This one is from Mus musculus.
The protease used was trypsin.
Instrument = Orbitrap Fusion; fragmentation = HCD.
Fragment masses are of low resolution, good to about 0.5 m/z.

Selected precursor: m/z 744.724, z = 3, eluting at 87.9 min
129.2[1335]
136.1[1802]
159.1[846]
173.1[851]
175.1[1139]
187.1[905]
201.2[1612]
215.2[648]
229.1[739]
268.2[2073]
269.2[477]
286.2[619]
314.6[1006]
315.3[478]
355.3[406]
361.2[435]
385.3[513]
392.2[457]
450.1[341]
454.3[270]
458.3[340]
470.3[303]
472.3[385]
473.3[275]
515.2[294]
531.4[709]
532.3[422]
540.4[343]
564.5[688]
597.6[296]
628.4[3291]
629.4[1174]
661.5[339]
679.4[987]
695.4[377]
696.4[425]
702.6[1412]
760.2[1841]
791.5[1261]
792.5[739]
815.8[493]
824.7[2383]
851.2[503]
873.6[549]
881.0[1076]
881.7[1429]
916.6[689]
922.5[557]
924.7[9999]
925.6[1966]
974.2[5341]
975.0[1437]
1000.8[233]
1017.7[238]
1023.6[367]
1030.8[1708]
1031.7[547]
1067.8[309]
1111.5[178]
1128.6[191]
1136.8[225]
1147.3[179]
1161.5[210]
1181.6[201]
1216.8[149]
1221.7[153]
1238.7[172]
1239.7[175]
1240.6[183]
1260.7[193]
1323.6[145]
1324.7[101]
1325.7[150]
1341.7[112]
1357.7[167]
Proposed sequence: ATIVSLEDFEQRLNQAIER
Posterior probability: 99%
Close rivals: none in contention
Molecular formula: C96H158N28O33
Calculated monoisotopic mass: 2231.1546 Da
Backbone bonds with an ion: 11 of 18
Protein match: Nuclear distribution protein nudE-like 1 (Ndel1, Q9ERR1)
Observed mass: 2231.150 Da
Order taken from the database: A1-T2, Q11-R12, L13-E18
Peak annotations: b2 at 173.1, y1 at 175.1, b3-H2O at 268.2, b4 at 385.3, b5-H2O at 454.3, y4-H2O at 470.3, b5 at 472.3, y9^2 at 564.5, y10^2 at 628.4, b12^2 at 695.4, b7-H2O at 696.4, y11^2 at 702.6, y12^2 at 760.2, y13^2 at 824.7, y14^2 at 881.0, y15^2 at 924.7, y16^2 at 974.2, y17^2 at 1030.8